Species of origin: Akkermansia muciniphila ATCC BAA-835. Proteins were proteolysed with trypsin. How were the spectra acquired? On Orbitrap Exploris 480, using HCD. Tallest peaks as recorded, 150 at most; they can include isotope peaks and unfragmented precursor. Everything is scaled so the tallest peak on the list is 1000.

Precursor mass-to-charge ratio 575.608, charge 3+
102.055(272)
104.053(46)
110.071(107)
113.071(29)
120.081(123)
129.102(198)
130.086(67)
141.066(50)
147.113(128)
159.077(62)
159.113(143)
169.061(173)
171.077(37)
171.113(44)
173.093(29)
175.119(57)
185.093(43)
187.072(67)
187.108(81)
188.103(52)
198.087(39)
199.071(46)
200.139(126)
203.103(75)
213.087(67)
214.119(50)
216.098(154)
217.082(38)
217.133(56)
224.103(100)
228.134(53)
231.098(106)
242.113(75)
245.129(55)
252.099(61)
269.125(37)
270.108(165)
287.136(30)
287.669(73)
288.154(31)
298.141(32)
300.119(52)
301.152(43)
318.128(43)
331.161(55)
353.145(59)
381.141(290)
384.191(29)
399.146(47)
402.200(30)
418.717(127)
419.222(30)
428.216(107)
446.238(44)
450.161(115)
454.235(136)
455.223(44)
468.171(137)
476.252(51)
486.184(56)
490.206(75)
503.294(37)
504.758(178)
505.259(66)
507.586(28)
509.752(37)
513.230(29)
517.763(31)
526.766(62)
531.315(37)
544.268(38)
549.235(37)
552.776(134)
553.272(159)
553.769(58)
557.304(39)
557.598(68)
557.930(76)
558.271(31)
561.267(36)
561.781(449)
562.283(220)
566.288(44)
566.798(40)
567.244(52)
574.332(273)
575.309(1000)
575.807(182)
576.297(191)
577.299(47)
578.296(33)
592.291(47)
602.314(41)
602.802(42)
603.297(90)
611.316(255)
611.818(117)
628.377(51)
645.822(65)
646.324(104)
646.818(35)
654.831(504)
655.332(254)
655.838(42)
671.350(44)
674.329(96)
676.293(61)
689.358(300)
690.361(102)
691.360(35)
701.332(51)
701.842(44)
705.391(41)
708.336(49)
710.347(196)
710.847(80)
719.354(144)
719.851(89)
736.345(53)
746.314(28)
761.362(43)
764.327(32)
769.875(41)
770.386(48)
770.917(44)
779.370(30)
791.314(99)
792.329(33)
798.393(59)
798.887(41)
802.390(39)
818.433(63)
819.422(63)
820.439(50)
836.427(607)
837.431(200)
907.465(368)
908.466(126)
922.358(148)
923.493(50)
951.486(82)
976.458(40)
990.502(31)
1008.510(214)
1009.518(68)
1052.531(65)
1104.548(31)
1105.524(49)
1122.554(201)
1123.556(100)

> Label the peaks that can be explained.
* 147.113 = y1 +K
* 503.294 = y4 +RAE
* 287.669 = y5(2+) +A
* 689.358 = y6 +D
* 836.427 = y7 +F
* 418.717 = y7(2+)
* 907.465 = y8 +A
* 454.235 = y8(2+)
* 1008.510 = y9 +T
* 504.758 = y9(2+)
* 1122.554 = y10 +N
* 561.781 = y10(2+)
* 611.316 = y11(2+) +V
* 654.831 = y12(2+) +S
* 719.354 = y13(2+) +E
* 769.875 = y14(2+) +T
* 798.393 = y15(2+) +G
* 187.072 = b2 +EG
* 129.102 = y1-18
* 130.086 = y1-17
* 557.304 = y5-17
* 671.350 = y6-18
* 990.502 = y9-18
* 1104.548 = y10-18
* 1105.524 = y10-17
* 552.776 = y10-18(2+)
* 553.272 = y10-17(2+)
* 602.314 = y11-18(2+)
* 602.802 = y11-17(2+)
* 645.822 = y12-18(2+)
* 646.324 = y12-17(2+)
* 710.347 = y13-18(2+)
* 761.362 = y14-17(2+)
* 169.061 = b2-18
* 270.108 = b3-18
* 486.184 = b5-18
* 102.055 = a1
* 159.077 = a2
* 159.113 = internal SV-28
* 173.093 = internal TA
* 187.108 = internal SV
* 188.103 = internal NT-28
* 198.087 = internal NT-18
* 199.071 = internal ES-18
* 203.103 = internal TE-28
* 213.087 = internal TE-18
* 214.119 = internal VN
* 216.098 = internal NT
* 217.082 = internal ES
* 231.098 = internal TE
* 269.125 = internal NTA-18
* 287.136 = internal NTA
* 300.119 = internal TES-18
* 301.152 = internal SVN
* 318.128 = internal TES
* 402.200 = internal SVNT
* 120.081 = imm F
* 419.222 = y7(2+)+i
* 505.259 = y9(2+)+i
* 553.769 = y10-17(2+)+i
* 562.283 = y10(2+)+i
* 611.818 = y11(2+)+i
* 655.332 = y12(2+)+i
* 655.838 = y12(2+)+2i
* 690.361 = y6+i
* 691.360 = y6+2i
* 710.847 = y13-18(2+)+i
* 719.851 = y13(2+)+i
* 798.887 = y15(2+)+i
* 837.431 = y7+i
* 908.466 = y8+i
* 1009.518 = y9+i
* 1123.556 = y10+i

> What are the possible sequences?
1. EGTESVNTAFDARAEK (confidence 99%)